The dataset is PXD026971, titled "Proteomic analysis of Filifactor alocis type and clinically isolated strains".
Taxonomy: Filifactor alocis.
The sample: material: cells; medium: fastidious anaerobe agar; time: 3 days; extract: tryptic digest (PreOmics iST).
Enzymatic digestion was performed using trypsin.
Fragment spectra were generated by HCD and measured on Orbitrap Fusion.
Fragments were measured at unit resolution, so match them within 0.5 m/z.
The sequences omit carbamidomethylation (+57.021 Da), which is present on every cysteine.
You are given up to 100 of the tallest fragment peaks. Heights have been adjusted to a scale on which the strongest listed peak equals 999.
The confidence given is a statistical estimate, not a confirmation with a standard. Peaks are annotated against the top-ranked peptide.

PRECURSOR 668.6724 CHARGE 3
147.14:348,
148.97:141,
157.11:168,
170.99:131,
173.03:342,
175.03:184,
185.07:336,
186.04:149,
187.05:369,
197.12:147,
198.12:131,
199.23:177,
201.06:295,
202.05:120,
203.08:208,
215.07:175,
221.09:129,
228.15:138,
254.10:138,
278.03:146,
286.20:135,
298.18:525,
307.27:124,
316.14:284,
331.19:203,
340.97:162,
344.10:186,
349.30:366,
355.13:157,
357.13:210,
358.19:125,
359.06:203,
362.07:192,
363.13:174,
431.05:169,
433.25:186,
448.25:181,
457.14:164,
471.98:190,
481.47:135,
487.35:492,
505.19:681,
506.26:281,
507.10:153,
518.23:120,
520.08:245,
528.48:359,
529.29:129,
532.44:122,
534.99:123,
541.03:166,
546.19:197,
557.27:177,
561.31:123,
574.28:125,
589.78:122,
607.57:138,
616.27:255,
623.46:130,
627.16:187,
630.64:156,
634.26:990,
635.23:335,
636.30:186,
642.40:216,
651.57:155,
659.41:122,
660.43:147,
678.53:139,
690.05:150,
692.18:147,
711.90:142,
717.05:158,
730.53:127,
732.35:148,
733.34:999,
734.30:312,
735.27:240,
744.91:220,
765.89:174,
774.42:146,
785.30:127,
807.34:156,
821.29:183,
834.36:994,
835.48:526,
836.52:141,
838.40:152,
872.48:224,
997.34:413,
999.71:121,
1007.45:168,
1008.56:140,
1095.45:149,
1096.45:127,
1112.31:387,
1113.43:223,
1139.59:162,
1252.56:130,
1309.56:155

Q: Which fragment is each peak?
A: 147.14: y1; 278.03: y2; 349.30: y3; 448.25: y4; 505.19: y5; 634.26: y6; 733.34: y7; 834.36: y8; 997.34: y9; 203.08: b2; 316.14: b3; 821.29: b8; 1007.45: b10; 616.27: y6-H2O; 185.07: b2-H2O; 546.19: b5-H2O; 175.03: a2 or y3(2+); 506.26: y5 M+1; 635.23: y6 M+1; 835.48: y8 M+1

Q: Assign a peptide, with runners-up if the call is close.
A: TTIFTLGSADYTVEGVAMK (confident)

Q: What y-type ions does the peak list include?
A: y1, y2, y3, y4, y5, y6, y7, y8 and y9.